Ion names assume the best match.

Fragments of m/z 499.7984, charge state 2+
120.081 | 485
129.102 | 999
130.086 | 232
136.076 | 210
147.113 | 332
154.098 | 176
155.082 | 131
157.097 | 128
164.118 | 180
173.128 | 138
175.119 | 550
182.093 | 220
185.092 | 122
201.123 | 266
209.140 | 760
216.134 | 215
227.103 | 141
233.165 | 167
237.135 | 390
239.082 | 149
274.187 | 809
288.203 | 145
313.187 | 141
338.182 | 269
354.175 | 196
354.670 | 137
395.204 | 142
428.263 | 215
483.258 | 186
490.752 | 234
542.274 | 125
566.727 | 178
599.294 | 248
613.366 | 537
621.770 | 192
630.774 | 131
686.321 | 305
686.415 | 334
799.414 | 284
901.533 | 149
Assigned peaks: 147.113 = y1, 686.415 = y6, 901.533 = y8, 185.092 = b2, 313.187 = b3, 129.102 = y1-H2O, 130.086 = y1-NH3, 157.097 = a2
Leading candidate: PSKPESILK - 65%

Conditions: The biological source of the sample is Homo sapiens. Recorded for this sample: strain: HBMEC (human brain microvascular endothelial cells). The proteins had been digested by trypsin. Acquisition details: instrument Q Exactive HF, fragmentation HCD.